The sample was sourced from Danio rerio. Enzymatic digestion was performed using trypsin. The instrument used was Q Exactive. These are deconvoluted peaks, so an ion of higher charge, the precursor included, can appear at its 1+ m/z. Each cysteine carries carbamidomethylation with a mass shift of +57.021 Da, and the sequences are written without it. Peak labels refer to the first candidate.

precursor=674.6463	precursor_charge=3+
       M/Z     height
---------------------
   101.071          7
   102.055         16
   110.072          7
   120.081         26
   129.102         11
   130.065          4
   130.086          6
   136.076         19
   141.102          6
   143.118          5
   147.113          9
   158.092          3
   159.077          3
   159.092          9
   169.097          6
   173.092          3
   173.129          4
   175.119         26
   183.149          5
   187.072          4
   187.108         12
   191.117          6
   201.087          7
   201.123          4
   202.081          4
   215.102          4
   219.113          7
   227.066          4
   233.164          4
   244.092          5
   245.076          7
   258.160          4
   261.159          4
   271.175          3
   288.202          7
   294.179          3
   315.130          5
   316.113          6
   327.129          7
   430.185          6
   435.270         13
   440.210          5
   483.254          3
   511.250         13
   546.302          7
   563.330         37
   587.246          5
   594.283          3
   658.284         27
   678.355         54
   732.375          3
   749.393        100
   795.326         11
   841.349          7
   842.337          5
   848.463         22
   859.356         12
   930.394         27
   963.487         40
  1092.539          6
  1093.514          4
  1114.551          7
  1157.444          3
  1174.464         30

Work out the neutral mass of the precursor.
2020.917 Da, found by subtracting 1.00728 from the m/z and multiplying the difference by 3.

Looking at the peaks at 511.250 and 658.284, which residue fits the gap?
The separation is 147.034, consistent with methionine (M) with oxidation at residue mass 147.035.

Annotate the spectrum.
mz,ion
175.119,y1 +R
288.202,y2 +L
435.270,y3 +F
563.330,y4 +Q
678.355,y5 +D
749.393,y6 +A
848.463,y7 +V
963.487,y8 +D
1092.539,y9 +E
169.097,b2 +AP
511.250,b5 +NDL
658.284,b6 +M(+15.99)
859.356,b8 +SN
930.394,b9 +A
1174.464,b11 +ED
158.092,y1-NH3
271.175,y2-NH3
546.302,y4-NH3
594.283,b6-CH4SO
841.349,b8-H2O
842.337,b8-NH3
1157.444,b11-NH3
141.102,a2
483.254,a5
159.077,internal-AD-CO
173.092,internal-AE-CO
187.072,internal-AD
187.108,internal-DV-CO
201.087,internal-AE
202.081,internal-SN
215.102,internal-DV
227.066,internal-ED-H2O
233.164,internal-FL-CO
244.092,internal-DQ
245.076,internal-ED
261.159,internal-FL
315.130,internal-NAE
316.113,internal-AED
327.129,internal-PND
440.210,internal-PNDL
587.246,internal-PNDLM(+15.99)
101.071,Imm-Q
102.055,Imm-E
120.081,Imm-F

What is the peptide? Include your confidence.
APNDLM(+15.99)SNAEDVADQFLR
Certainty: 99%

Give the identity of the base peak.
The ion y6 gives the peak at m/z 749.393; it corresponds to the last 6 residues (ADQFLR), charge 1+.

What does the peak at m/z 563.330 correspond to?
Ion y4 is the peak at m/z 563.330: the last 4 residues (QFLR), charge 1+.

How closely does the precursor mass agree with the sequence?
Computed m/z 674.6459, giving +0.5 ppm error.

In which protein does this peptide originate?
Surfeit locus protein 4 (surf4l, Q6DGJ8), residues 2 to 19.